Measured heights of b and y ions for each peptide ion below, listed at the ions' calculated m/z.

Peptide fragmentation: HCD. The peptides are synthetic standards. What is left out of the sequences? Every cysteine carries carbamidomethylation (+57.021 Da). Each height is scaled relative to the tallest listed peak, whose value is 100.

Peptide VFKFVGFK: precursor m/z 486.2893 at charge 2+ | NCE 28
productMz=147.113 abundance=18 ann=y1;
productMz=247.144 abundance=18 ann=b2;
productMz=294.181 abundance=4 ann=y2;
productMz=351.203 abundance=13 ann=y3;
productMz=363.221 abundance=19 ann=y6++;
productMz=375.239 abundance=4 ann=b3;
productMz=436.755 abundance=58 ann=y7++;
productMz=450.271 abundance=13 ann=y4;
productMz=522.307 abundance=7 ann=b4;
productMz=597.340 abundance=59 ann=y5;
productMz=621.376 abundance=2 ann=b5;
productMz=678.397 abundance=3 ann=b6;
productMz=725.434 abundance=100 ann=y6;
productMz=825.466 abundance=5 ann=b7;
productMz=872.503 abundance=48 ann=y7

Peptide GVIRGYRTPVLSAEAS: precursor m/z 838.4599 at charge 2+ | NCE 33
productMz=106.050 abundance=7 ann=y1;
productMz=157.097 abundance=3 ann=b2;
productMz=177.087 abundance=8 ann=y2;
productMz=270.181 abundance=4 ann=b3;
productMz=306.130 abundance=4 ann=y3;
productMz=377.167 abundance=2 ann=y4;
productMz=426.282 abundance=15 ann=b4;
productMz=464.199 abundance=2 ann=y5;
productMz=550.322 abundance=8 ann=b10++;
productMz=597.312 abundance=4 ann=y11++;
productMz=606.864 abundance=13 ann=b11++;
productMz=646.367 abundance=4 ann=b6;
productMz=650.380 abundance=15 ann=b12++;
productMz=685.899 abundance=10 ann=b13++;
productMz=703.873 abundance=4 ann=y13++;
productMz=750.420 abundance=100 ann=b14++;
productMz=773.404 abundance=6 ann=y8;
productMz=785.939 abundance=32 ann=b15++;
productMz=802.468 abundance=6 ann=b7;
productMz=874.452 abundance=2 ann=y9;
productMz=1030.553 abundance=3 ann=y10;
productMz=1250.638 abundance=19 ann=y12

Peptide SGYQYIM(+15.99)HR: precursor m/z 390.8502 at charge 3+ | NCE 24
productMz=145.061 abundance=44 ann=b2;
productMz=175.119 abundance=21 ann=y1;
productMz=230.110 abundance=4 ann=y3++;
productMz=286.652 abundance=10 ann=y4++;
productMz=308.124 abundance=8 ann=b3;
productMz=312.178 abundance=31 ann=y2;
productMz=368.184 abundance=49 ann=y5++;
productMz=432.213 abundance=49 ann=y6++;
productMz=436.183 abundance=11 ann=b4;
productMz=459.213 abundance=62 ann=y3;
productMz=513.745 abundance=74 ann=y7++;
productMz=542.256 abundance=100 ann=y8++;
productMz=572.297 abundance=49 ann=y4;
productMz=599.246 abundance=8 ann=b5;
productMz=735.361 abundance=88 ann=y5;
productMz=863.419 abundance=17 ann=y6

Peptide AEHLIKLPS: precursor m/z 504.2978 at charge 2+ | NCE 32
productMz=201.087 abundance=4 ann=b2;
productMz=203.103 abundance=100 ann=y2;
productMz=316.187 abundance=51 ann=y3;
productMz=338.146 abundance=26 ann=b3;
productMz=403.250 abundance=4 ann=b7++;
productMz=404.258 abundance=22 ann=y7++;
productMz=444.282 abundance=4 ann=y4;
productMz=451.230 abundance=23 ann=b4;
productMz=451.777 abundance=1 ann=b8++;
productMz=468.779 abundance=1 ann=y8++;
productMz=557.366 abundance=5 ann=y5;
productMz=564.314 abundance=17 ann=b5;
productMz=670.450 abundance=2 ann=y6;
productMz=692.409 abundance=5 ann=b6;
productMz=805.493 abundance=12 ann=b7;
productMz=807.509 abundance=1 ann=y7

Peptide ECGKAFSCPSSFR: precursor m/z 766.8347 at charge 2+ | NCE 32
productMz=175.119 abundance=12 ann=y1;
productMz=290.081 abundance=11 ann=b2;
productMz=322.187 abundance=4 ann=y2;
productMz=347.102 abundance=3 ann=b3;
productMz=409.219 abundance=3 ann=y3;
productMz=475.197 abundance=3 ann=b4;
productMz=496.251 abundance=3 ann=y4;
productMz=546.234 abundance=14 ann=b5;
productMz=593.304 abundance=36 ann=y5;
productMz=593.787 abundance=6 ann=y10++;
productMz=622.298 abundance=12 ann=y11++;
productMz=693.302 abundance=7 ann=b6;
productMz=702.313 abundance=22 ann=y12++;
productMz=753.335 abundance=20 ann=y6;
productMz=840.367 abundance=55 ann=y7;
productMz=987.435 abundance=78 ann=y8;
productMz=1058.472 abundance=100 ann=y9;
productMz=1186.567 abundance=6 ann=y10;
productMz=1243.589 abundance=19 ann=y11

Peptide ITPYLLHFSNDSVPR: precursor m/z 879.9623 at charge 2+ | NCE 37
productMz=175.119 abundance=9 ann=y1;
productMz=215.139 abundance=6 ann=b2;
productMz=272.172 abundance=19 ann=y2;
productMz=371.240 abundance=4 ann=y3;
productMz=458.272 abundance=59 ann=y4;
productMz=475.255 abundance=10 ann=b4;
productMz=529.754 abundance=23 ann=y9++;
productMz=588.339 abundance=6 ann=b5;
productMz=642.838 abundance=6 ann=y11++;
productMz=687.342 abundance=6 ann=y6;
productMz=724.370 abundance=4 ann=y12++;
productMz=772.896 abundance=13 ann=y13++;
productMz=774.374 abundance=45 ann=y7;
productMz=921.442 abundance=71 ann=y8;
productMz=1058.501 abundance=100 ann=y9;
productMz=1171.585 abundance=55 ann=y10;
productMz=1284.670 abundance=23 ann=y11;
productMz=1447.733 abundance=7 ann=y12;
productMz=1544.786 abundance=19 ann=y13

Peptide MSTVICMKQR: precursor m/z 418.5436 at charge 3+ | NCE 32
productMz=175.119 abundance=35 ann=y1;
productMz=219.080 abundance=9 ann=b2;
productMz=281.660 abundance=2 ann=y4++;
productMz=303.178 abundance=14 ann=y2;
productMz=361.675 abundance=31 ann=y5++;
productMz=418.217 abundance=48 ann=y6++;
productMz=431.272 abundance=20 ann=y3;
productMz=467.752 abundance=21 ann=y7++;
productMz=518.276 abundance=12 ann=y8++;
productMz=561.792 abundance=15 ann=y9++;
productMz=562.313 abundance=44 ann=y4;
productMz=722.344 abundance=100 ann=y5;
productMz=835.428 abundance=73 ann=y6;
productMz=934.496 abundance=18 ann=y7

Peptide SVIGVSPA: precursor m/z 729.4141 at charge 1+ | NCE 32
productMz=187.108 abundance=100 ann=y2;
productMz=274.140 abundance=55 ann=y3;
productMz=300.192 abundance=13 ann=b3;
productMz=357.213 abundance=81 ann=b4;
productMz=373.208 abundance=2 ann=y4;
productMz=430.230 abundance=8 ann=y5;
productMz=456.282 abundance=14 ann=b5;
productMz=543.314 abundance=18 ann=y6

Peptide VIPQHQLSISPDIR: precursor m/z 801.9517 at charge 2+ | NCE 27
productMz=175.119 abundance=2 ann=y1;
productMz=213.160 abundance=2 ann=b2;
productMz=288.203 abundance=18 ann=y2;
productMz=500.283 abundance=3 ann=y4;
productMz=575.330 abundance=1 ann=b5;
productMz=583.320 abundance=13 ann=y10++;
productMz=587.315 abundance=5 ann=y5;
productMz=695.875 abundance=100 ann=y12++;
productMz=700.399 abundance=2 ann=y6;
productMz=703.389 abundance=2 ann=b6;
productMz=752.418 abundance=3 ann=y13++;
productMz=787.431 abundance=6 ann=y7;
productMz=816.473 abundance=1 ann=b7;
productMz=900.515 abundance=6 ann=y8;
productMz=1028.573 abundance=6 ann=y9;
productMz=1165.632 abundance=4 ann=y10;
productMz=1315.700 abundance=3 ann=b12;
productMz=1390.744 abundance=6 ann=y12

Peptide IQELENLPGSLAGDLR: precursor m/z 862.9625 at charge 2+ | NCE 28
productMz=175.119 abundance=2 ann=y1;
productMz=242.150 abundance=15 ann=b2;
productMz=288.203 abundance=15 ann=y2;
productMz=371.193 abundance=18 ann=b3;
productMz=460.251 abundance=3 ann=y4;
productMz=484.277 abundance=4 ann=b4;
productMz=531.289 abundance=4 ann=y5;
productMz=613.319 abundance=2 ann=b5;
productMz=644.373 abundance=2 ann=y6;
productMz=727.362 abundance=6 ann=b6;
productMz=731.405 abundance=2 ann=y7;
productMz=788.426 abundance=5 ann=y8;
productMz=806.420 abundance=2 ann=y15++;
productMz=840.446 abundance=13 ann=b7;
productMz=885.479 abundance=100 ann=y9;
productMz=998.563 abundance=10 ann=y10;
productMz=1112.606 abundance=18 ann=y11;
productMz=1241.648 abundance=15 ann=y12;
productMz=1354.733 abundance=8 ann=y13;
productMz=1483.775 abundance=12 ann=y14

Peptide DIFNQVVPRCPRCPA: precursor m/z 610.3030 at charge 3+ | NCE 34
productMz=187.108 abundance=10 ann=y2;
productMz=229.118 abundance=26 ann=b2;
productMz=347.138 abundance=2 ann=y3;
productMz=376.187 abundance=2 ann=b3;
productMz=458.716 abundance=2 ann=y7++;
productMz=490.230 abundance=1 ann=b4;
productMz=507.242 abundance=23 ann=y8++;
productMz=556.776 abundance=22 ann=y9++;
productMz=600.292 abundance=3 ann=y5;
productMz=606.310 abundance=28 ann=y10++;
productMz=670.340 abundance=29 ann=y11++;
productMz=727.361 abundance=50 ann=y12++;
productMz=760.323 abundance=1 ann=y6;
productMz=800.895 abundance=100 ann=y13++

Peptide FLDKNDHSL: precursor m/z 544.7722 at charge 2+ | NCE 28
productMz=110.071 abundance=4 ann=Imm-H;
productMz=132.102 abundance=3 ann=y1;
productMz=219.134 abundance=22 ann=y2;
productMz=261.160 abundance=30 ann=b2;
productMz=356.193 abundance=8 ann=y3;
productMz=357.182 abundance=5 ann=y6++;
productMz=376.187 abundance=10 ann=b3;
productMz=414.696 abundance=21 ann=y7++;
productMz=435.709 abundance=35 ann=b7++;
productMz=471.238 abundance=35 ann=y8++;
productMz=479.225 abundance=52 ann=b8++;
productMz=504.282 abundance=2 ann=b4;
productMz=585.263 abundance=12 ann=y5;
productMz=618.325 abundance=3 ann=b5;
productMz=713.358 abundance=15 ann=y6;
productMz=733.352 abundance=10 ann=b6;
productMz=828.385 abundance=100 ann=y7;
productMz=870.410 abundance=20 ann=b7;
productMz=941.469 abundance=16 ann=y8

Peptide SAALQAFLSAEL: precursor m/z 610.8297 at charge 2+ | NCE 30
productMz=132.102 abundance=100 ann=y1;
productMz=159.076 abundance=62 ann=b2;
productMz=230.114 abundance=84 ann=b3;
productMz=261.145 abundance=26 ann=y2;
productMz=343.198 abundance=26 ann=b4;
productMz=419.214 abundance=18 ann=y4;
productMz=471.256 abundance=22 ann=b5;
productMz=532.298 abundance=18 ann=y5;
productMz=542.293 abundance=48 ann=b6;
productMz=679.366 abundance=8 ann=y6;
productMz=689.362 abundance=45 ann=b7;
productMz=802.446 abundance=23 ann=b8;
productMz=889.478 abundance=12 ann=b9;
productMz=1089.557 abundance=5 ann=b11

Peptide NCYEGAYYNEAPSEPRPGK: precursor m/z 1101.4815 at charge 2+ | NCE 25
productMz=275.081 abundance=26 ann=b2;
productMz=438.144 abundance=16 ann=b3;
productMz=554.341 abundance=50 ann=y5;
productMz=567.187 abundance=12 ann=b4;
productMz=695.245 abundance=19 ann=b6;
productMz=858.309 abundance=15 ann=b7;
productMz=867.468 abundance=100 ann=y8;
productMz=938.505 abundance=45 ann=y9;
productMz=964.445 abundance=21 ann=y17++;
productMz=1021.372 abundance=15 ann=b8;
productMz=1044.460 abundance=14 ann=y18++;
productMz=1067.548 abundance=15 ann=y10;
productMz=1181.591 abundance=23 ann=y11;
productMz=1264.458 abundance=12 ann=b10;
productMz=1335.495 abundance=16 ann=b11;
productMz=1344.654 abundance=49 ann=y12;
productMz=1507.718 abundance=29 ann=y13;
productMz=1578.755 abundance=10 ann=y14;
productMz=1635.776 abundance=28 ann=y15;
productMz=1764.819 abundance=15 ann=y16